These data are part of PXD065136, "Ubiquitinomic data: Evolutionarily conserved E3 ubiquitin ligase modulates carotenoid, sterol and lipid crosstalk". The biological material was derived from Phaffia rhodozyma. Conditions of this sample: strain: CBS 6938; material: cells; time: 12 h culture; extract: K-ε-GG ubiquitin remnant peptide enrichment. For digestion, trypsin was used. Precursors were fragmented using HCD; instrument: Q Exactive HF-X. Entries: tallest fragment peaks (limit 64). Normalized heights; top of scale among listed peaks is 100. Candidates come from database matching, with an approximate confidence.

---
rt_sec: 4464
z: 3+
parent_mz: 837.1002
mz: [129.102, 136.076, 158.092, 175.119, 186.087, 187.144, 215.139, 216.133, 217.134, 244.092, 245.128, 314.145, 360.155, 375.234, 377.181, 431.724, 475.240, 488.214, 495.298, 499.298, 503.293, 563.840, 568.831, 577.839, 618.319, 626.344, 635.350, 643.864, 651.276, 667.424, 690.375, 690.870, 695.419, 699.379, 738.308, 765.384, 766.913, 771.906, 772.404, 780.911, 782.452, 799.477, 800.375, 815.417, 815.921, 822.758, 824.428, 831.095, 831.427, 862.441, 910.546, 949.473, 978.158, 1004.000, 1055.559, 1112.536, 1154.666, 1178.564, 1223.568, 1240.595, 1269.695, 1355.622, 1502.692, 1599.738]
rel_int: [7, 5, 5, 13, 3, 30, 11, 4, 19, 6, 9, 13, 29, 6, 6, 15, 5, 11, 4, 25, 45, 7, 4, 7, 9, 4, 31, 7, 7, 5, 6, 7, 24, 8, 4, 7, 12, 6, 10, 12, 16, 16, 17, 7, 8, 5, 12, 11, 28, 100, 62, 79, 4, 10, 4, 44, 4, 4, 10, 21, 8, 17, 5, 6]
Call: TLQRPVSKPFDQYSPFDQSIR
P(correct): 99%
Modified residues: none | Chemical formula: C113H173N31O34 | Theoretical neutral mass: 2508.2761 Da | Source protein: Large ribosomal subunit protein bL21m (A0A0F7SWE5) | Measured neutral mass: 2508.279 Da | Residues whose order the peaks leave open: T1-L2, Q3-R4, P5-V6, S19-I20
Labelled peaks: 136.076 -> Imm-Y; 158.092 -> y1-NH3; 175.119 -> y1; 187.144 -> a2; 215.139 -> b2; 216.133 -> internal SK; 217.134 -> internal PF-CO; 244.092 -> internal DQ; 245.128 -> internal PF; 360.155 -> internal PFD; 375.234 -> y3; 431.724 -> y7 2+; 475.240 -> y8 2+; 488.214 -> internal PFDQ; 495.298 -> b9-H2O 2+; 499.298 -> b4; 503.293 -> y4; 568.831 -> b10-H2O 2+; 577.839 -> b10 2+; 618.319 -> y5; 626.344 -> b11-H2O 2+; 635.350 -> b11 2+; 651.276 -> internal PFDQY; 667.424 -> a6; 690.375 -> b12-H2O 2+; 690.870 -> b12-NH3 2+; 695.419 -> b6; 699.379 -> b12 2+; 738.308 -> internal PFDQYS; 765.384 -> y6; 771.906 -> b13-H2O 2+; 772.404 -> b13-NH3 2+; 780.911 -> b13 2+; 782.452 -> b7; 800.375 -> y13 2+; 815.417 -> b14-H2O 2+; 815.921 -> b14-NH3 2+; 824.428 -> b14 2+; 831.095 -> prec-H2O 3+; 831.427 -> prec-NH3 3+; 862.441 -> y7; 910.546 -> b8; 949.473 -> y8; 1004.000 -> b17 2+; 1112.536 -> y9; 1154.666 -> b10; 1223.568 -> y10-NH3; 1240.595 -> y10; 1269.695 -> b11; 1355.622 -> y11; 1502.692 -> y12; 1599.738 -> y13